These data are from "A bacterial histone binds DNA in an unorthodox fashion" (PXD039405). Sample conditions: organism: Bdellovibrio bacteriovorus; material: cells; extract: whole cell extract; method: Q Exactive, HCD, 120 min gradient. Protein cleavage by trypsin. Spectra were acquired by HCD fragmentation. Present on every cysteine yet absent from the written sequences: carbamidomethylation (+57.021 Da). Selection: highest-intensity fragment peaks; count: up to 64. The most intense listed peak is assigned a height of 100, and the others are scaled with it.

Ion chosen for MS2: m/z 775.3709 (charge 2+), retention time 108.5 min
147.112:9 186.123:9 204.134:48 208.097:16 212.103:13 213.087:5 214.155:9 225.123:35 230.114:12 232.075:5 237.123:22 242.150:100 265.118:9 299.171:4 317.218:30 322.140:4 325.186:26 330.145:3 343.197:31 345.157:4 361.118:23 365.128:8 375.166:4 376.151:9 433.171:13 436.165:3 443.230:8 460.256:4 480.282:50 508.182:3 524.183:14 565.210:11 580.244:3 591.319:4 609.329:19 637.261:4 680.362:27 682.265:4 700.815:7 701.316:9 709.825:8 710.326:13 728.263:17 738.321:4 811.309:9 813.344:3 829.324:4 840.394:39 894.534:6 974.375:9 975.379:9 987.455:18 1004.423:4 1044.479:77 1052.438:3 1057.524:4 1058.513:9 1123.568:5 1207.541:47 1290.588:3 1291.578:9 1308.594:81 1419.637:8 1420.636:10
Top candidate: IQTYGFCAEYLGK (99%)
PTMs: only the fixed ones
Calculated monoisotopic mass: 1548.7283 Da
Explained intensity: 81%
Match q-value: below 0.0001
Protein: Putative hydrolase (Bd0978, Q6MP85)
Taxon: Bdellovibrio bacteriovorus
Stretches of unproven order: I1-Q2
Fragment assignments: 147.112 (y1) | 186.123 (y2-H2O) | 204.134 (y2) | 212.103 (int QT-H2O) | 214.155 (a2) | 225.123 (b2-NH3) | 230.114 (int QT) | 232.075 (int CA) | 237.123 (int TY-CO) | 242.150 (b2) | 265.118 (int TY) | 317.218 (y3) | 322.140 (int TYG) | 325.186 (b3-H2O) | 343.197 (b3) | 361.118 (int CAE) | 365.128 (int GFC) | 436.165 (int GFCA) | 480.282 (y4) | 508.182 (int FCAE) | 524.183 (int CAEY) | 591.319 (y5-H2O) | 609.329 (y5) | 680.362 (y6) | 709.825 (y12-H2O²⁺) | 710.326 (y12-H2O²⁺ isotope) | 840.394 (y7) | 987.455 (y8) | 1044.479 (y9) | 1207.541 (y10) | 1290.588 (y11-H2O) | 1291.578 (y11-NH3) | 1308.594 (y11) | 1419.637 (y12-NH3) | 1420.636 (y12-NH3 isotope)